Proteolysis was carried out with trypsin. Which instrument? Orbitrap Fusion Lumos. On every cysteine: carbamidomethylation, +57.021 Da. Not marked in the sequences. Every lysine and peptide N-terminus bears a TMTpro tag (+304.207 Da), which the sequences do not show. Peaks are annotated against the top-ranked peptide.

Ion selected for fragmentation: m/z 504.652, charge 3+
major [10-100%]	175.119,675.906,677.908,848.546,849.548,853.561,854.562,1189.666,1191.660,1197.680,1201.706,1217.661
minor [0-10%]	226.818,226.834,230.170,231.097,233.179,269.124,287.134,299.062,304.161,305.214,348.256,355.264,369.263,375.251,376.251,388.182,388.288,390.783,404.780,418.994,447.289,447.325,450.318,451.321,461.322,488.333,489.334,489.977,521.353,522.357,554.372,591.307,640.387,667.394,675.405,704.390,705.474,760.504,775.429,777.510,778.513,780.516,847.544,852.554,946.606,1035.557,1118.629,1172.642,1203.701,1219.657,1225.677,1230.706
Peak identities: 175.119 is y1 | 304.161 is y2 | 591.307 is y5 | 704.390 is y6 | 775.429 is y7 | 369.263 is b1++ | 404.780 is b2++ | 461.322 is b3++ | 554.372 is b5++ | 287.134 is y2-NH3 | 388.182 is y3-NH3 | 305.214 is tag ion
Assignment: KAISVTER - very likely
PTMs: only the fixed ones | Molecular formula: C54[13C]14H120N14[15N]4O19 | Intensity explained: 12% | Bond coverage: 6 of 7 | Precursor neutral mass: 1510.934 Da | Stretches of unproven order: S4-V5